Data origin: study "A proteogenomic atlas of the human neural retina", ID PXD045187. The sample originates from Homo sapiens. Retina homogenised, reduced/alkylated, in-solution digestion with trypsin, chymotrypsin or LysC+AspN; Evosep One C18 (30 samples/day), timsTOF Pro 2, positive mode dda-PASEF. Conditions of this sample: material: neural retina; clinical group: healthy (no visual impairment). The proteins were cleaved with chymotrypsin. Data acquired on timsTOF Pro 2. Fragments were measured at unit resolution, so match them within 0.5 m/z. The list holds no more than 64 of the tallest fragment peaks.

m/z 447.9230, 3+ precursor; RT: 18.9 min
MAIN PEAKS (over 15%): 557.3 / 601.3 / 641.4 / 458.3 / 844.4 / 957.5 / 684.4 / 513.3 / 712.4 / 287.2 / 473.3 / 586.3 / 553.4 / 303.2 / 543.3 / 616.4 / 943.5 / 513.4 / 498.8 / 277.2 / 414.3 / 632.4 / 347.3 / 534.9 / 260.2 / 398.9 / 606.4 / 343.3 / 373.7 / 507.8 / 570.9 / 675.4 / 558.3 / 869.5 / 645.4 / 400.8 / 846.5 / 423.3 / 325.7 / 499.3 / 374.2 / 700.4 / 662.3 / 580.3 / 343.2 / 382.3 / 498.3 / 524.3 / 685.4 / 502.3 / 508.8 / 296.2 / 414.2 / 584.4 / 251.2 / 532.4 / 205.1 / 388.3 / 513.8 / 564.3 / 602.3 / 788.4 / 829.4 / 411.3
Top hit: AVCKAGAVEKGVPL
Conf.: 0.99
Modifications: none | Mass error: -1.1 ppm | Explained intensity: 27% | Taxon: Homo sapiens | Observed mass: 1340.747 Da
Fragment matches: 513.3: y5; 869.5: y9; 534.9: y11++ +KA; 586.3: y12++ +C; 473.3: b5; 601.3: b7 +GA; 700.4: b8 +V; 829.4: b9 +E; 957.5: b10 +K; 507.8: b11++ +G; 557.3: b12++ +V; 374.2: a4; 502.3: a6; 602.3: b7 isotope